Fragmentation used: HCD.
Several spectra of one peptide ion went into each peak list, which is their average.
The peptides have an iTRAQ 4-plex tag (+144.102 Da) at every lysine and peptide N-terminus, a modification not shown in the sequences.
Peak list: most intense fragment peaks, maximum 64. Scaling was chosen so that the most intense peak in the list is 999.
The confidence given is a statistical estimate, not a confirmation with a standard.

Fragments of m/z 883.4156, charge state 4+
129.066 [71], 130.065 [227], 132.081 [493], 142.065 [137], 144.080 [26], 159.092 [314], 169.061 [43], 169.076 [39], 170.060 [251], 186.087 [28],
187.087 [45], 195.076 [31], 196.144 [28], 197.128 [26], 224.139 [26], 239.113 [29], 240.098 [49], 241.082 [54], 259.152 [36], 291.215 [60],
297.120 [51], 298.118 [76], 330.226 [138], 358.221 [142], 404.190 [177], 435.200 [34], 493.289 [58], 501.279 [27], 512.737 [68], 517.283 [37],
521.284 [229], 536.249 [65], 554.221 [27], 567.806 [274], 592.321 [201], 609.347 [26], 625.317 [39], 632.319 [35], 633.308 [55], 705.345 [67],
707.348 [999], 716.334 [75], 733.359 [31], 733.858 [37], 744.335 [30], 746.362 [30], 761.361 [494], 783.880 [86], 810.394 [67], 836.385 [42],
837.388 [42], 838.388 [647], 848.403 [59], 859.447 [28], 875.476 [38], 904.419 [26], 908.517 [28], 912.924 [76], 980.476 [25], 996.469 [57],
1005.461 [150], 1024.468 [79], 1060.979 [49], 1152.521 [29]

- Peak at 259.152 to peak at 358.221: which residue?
  Peak-to-peak difference 99.069; matches valine (V), residue mass 99.068.

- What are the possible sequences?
  GGVYADMWQLQQGQEETSEDTKPQTMER [99%]

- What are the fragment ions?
    159.092 imm W
  186.087 internal QG
  259.152 b(2)
  330.226 a(3)
  358.221 b(3)
  435.200 y(3)
  493.289 a(4)
  517.283 y(7)^2+
  521.284 b(4)
  536.249 y(4)
  567.806 y(8)^2+
  592.321 b(5)
  625.317 y(9)^2+
  707.348 b(6)
  733.359 y(11)^2+
  733.858 y(11)^2+ M+1
  744.335 y(6)-NH3
  761.361 y(6)
  783.880 y(12)^2+
  810.394 a(7)
  838.388 b(7)
  848.403 y(13)^2+
  912.924 y(14)^2+
  996.469 a(8)
  1005.461 y(16)^2+
  1024.468 b(8)
  1060.979 y(17)-NH3^2+
  1152.521 b(9)

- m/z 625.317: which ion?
  m/z 625.317 corresponds to y(9)^2+, i.e. the last 9 residues (DTKPQTMER), charge 2+.

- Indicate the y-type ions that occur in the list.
  y3, y4, y6, y7, y8, y9, y11, y12, y13, y14 and y16.

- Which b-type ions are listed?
  b2, b3, b4, b5, b6, b7, b8 and b9.